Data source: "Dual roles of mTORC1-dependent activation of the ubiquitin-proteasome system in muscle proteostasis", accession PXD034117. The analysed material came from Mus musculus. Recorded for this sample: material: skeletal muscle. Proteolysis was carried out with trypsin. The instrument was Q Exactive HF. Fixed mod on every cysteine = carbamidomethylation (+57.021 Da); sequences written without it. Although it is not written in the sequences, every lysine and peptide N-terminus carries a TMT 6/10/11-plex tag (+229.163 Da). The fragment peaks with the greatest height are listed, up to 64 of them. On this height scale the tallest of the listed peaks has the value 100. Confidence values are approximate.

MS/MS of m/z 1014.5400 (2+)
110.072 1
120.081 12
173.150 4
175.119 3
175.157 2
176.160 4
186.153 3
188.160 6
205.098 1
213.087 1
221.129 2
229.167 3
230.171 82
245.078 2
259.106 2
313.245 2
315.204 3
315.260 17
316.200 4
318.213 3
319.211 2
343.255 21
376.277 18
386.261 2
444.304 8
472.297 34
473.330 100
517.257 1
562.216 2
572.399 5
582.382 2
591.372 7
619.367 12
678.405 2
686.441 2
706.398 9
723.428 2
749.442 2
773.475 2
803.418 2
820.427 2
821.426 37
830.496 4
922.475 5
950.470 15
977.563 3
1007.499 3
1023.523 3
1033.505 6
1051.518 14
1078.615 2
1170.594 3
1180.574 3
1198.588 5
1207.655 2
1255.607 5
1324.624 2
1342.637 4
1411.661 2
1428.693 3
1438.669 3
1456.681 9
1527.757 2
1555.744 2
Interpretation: LEFSDETFGSNVPK - confident
Formula: C86[13C]8H144N18[15N]2O29
Share of listed intensity explained: 88%
Bonds covered: 13 of 13
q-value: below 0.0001
From protein: Elongation factor G, mitochondrial (Gfm1, Q8K0D5)
Protein positions: 567-580
Taxon: Mus musculus
Precursor neutral mass: 2027.065 Da
Order not shown by the fragments: none
Matched peaks: 120.081 is imm(F) | 205.098 is internal-FG | 230.171 is tag ion | 245.078 is internal-DE | 259.106 is internal-GSN | 315.260 is a1 | 343.255 is b1 | 376.277 is y1 | 444.304 is a2 | 472.297 is b2 | 473.330 is y2 | 572.399 is y3 | 591.372 is a3 | 619.367 is b3 | 678.405 is a4 | 686.441 is y4 | 706.398 is b4 | 773.475 is y5 | 803.418 is b5-H2O | 821.426 is b5 | 830.496 is y6 | 922.475 is a6 | 950.470 is b6 | 977.563 is y7 | 1023.523 is a7 | 1033.505 is b7-H2O | 1051.518 is b7 | 1078.615 is y8 | 1170.594 is a8 | 1180.574 is b8-H2O | 1198.588 is b8 | 1207.655 is y9 | 1255.607 is b9 | 1324.624 is b10-H2O | 1342.637 is b10 | 1428.693 is a11 | 1438.669 is b11-H2O | 1456.681 is b11 | 1527.757 is a12 | 1555.744 is b12